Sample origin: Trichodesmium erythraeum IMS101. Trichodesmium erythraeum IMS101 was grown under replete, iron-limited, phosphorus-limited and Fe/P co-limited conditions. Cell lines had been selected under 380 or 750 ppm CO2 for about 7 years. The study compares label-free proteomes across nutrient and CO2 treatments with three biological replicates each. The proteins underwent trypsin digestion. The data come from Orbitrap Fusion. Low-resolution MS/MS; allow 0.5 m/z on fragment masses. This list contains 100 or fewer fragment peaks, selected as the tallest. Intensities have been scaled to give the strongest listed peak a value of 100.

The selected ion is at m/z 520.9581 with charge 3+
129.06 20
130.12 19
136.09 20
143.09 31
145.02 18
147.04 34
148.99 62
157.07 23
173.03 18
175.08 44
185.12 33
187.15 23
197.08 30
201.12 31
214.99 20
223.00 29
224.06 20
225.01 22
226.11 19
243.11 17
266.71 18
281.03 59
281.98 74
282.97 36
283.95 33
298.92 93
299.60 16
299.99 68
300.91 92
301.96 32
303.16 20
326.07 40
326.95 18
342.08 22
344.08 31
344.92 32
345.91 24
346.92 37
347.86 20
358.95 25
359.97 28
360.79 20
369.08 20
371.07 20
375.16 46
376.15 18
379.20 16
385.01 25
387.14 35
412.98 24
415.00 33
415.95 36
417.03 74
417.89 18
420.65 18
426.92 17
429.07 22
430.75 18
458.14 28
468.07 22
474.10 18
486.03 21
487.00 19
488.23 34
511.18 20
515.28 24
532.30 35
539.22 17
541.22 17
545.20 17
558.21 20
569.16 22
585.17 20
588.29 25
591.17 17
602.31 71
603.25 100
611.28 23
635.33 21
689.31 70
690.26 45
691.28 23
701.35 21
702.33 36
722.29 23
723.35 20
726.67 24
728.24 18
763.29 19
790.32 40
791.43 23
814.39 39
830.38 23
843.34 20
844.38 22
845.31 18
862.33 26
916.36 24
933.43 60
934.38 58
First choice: ITELTAAATSNLVTR
Estimated probability: 0.99
Modified residues: none; Calculated monoisotopic mass: 1559.8519 Da; Error: +0.4 ppm; Intensity explained: 17%; Bond coverage: 9 of 14; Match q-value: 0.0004; Protein: Carbohydrate-selective porin OprB (Tery_0838, Q117S3); Location: 124-138; Observed mass: 1559.852 Da; Stretches of unproven order: I1-T2, L4-T5, V13-T14
Marked peaks:
y1-H2O+ 157.07
y1+ 175.08
b2-H2O+ 197.08
b2+ 214.99
b3-H2O+ 326.07
b3+ 344.08
y3+ 375.16
y4+ 488.23
b5+ 558.21
y5+ 602.31
b6-H2O+ 611.28
y6+ 689.31
y7+ 790.32
y7+ isotope 791.43